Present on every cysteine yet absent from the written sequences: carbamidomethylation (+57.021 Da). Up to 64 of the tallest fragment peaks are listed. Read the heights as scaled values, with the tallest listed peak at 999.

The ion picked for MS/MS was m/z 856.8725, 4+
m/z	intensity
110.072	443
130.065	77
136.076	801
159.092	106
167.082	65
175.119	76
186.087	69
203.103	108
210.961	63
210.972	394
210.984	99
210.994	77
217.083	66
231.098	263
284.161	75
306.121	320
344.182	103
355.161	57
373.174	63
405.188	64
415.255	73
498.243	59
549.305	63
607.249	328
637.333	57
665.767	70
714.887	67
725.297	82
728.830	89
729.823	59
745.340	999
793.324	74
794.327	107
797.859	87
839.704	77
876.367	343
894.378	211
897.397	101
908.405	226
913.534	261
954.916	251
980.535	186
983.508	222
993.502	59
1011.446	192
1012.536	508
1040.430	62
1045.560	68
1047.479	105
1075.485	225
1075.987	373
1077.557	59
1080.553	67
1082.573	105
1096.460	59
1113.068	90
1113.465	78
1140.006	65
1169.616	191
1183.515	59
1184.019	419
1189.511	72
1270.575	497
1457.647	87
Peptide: [Acetyl]-QHVSDWTYSEGALDEAHWPQHYPACGGQR
Conf.: probable
Lower-ranked matches: none
Molecular formula: C150H206N44O48S | Error: -4.2 ppm | Explained intensity: 43% | Bonds covered: 11 of 28 | Protein match: Carbonic anhydrase 6 (CA6, P23280) | Protein positions: 18-46 | Protein's organism: Homo sapiens | Observed mass: 3423.461 Da
Annotation:
110.072	443	H immonium
130.065	77	?
136.076	801	Y immonium
159.092	106	W immonium
167.082	65	?
175.119	76	y1
186.087	69	?
203.103	108	?
210.961	63	?
210.972	394	?
210.984	99	?
210.994	77	?
217.083	66	?
231.098	263	?
284.161	75	?
306.121	320	?
344.182	103	?
355.161	57	?
373.174	63	y7^2
405.188	64	?
415.255	73	?
498.243	59	?
549.305	63	?
607.249	328	?
637.333	57	?
665.767	70	?
714.887	67	?
725.297	82	?
728.830	89	y12^2
729.823	59	?
745.340	999	y7
793.324	74	?
794.327	107	?
797.859	87	?
839.704	77	b21^3
876.367	343	?
894.378	211	?
897.397	101	y15^2
908.405	226	y8
913.534	261	?
954.916	251	y16^2
980.535	186	?
983.508	222	?
993.502	59	?
1011.446	192	y17^2
1012.536	508	?
1040.430	62	?
1045.560	68	?
1047.479	105	?
1075.485	225	y19^2
1075.987	373	y19^2 iso1
1077.557	59	?
1080.553	67	?
1082.573	105	?
1096.460	59	?
1113.068	90	?
1113.465	78	?
1140.006	65	y20^2
1169.616	191	?
1183.515	59	y21^2
1184.019	419	?
1189.511	72	?
1270.575	497	y11
1457.647	87	?

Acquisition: The sample material stems from Homo sapiens. Fragmentation used: HCD.